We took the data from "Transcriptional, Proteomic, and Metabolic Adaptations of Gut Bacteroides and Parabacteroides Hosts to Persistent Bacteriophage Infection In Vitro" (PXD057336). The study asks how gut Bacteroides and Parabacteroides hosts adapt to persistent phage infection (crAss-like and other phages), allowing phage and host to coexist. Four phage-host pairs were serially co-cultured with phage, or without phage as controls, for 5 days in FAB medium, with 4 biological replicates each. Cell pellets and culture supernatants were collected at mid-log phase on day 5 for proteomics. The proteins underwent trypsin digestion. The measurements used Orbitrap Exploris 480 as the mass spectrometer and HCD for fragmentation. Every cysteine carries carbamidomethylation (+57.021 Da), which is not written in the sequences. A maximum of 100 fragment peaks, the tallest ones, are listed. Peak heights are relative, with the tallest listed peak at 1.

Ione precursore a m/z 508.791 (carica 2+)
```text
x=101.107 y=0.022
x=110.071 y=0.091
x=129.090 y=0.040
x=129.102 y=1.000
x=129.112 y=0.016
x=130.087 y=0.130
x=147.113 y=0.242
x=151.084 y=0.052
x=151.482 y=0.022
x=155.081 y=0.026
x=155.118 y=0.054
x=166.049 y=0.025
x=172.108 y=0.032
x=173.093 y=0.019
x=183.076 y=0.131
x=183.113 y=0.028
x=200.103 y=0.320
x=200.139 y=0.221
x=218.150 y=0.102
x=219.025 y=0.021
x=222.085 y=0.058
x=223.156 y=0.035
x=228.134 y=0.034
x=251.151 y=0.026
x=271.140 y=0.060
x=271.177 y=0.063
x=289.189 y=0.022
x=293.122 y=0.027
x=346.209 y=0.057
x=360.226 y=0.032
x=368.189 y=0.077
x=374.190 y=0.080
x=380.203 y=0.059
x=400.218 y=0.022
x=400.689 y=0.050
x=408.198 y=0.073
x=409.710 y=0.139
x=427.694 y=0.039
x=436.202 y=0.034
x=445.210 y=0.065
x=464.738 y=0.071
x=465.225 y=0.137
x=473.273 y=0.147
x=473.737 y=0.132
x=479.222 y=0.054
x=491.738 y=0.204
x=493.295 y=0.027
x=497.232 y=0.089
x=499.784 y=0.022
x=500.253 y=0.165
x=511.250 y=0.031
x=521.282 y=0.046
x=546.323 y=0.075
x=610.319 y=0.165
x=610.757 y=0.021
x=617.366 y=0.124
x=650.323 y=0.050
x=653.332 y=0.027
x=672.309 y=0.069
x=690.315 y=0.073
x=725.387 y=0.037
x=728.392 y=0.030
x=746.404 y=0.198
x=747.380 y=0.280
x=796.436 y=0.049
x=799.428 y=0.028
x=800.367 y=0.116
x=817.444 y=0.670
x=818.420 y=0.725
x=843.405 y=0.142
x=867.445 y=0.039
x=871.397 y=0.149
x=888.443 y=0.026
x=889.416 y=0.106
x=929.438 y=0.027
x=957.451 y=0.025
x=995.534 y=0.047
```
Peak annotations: 101.107 (immonium K); 129.102 (y1-H2O); 130.087 (y1-NH3); 147.113 (y1); 183.113 (b2-NH3); 200.139 (b2); 218.150 (y2); 271.177 (b3); 289.189 (y3); 360.226 (y4); 400.218 (b4); 473.273 (y10(2+)); 499.784 (prec-H2O(2+)); 546.323 (y6); 617.366 (y7); 728.392 (b8); 746.404 (y8); 799.428 (b9); 817.444 (y9)
Match: AKAEASVAAAK
ID confidence: very high, 99%
Mods: none | Calculated monoisotopic mass: 1015.5662 Da | Intensity explained: 39% | Cleavages seen: 9 of 10 | Protein match: Transcription termination factor Rho (rho, A0A412YG08) | Species: Bacteroides intestinalis | Neutral mass: 1015.567 Da | Residues the ladder does not order: S6-V7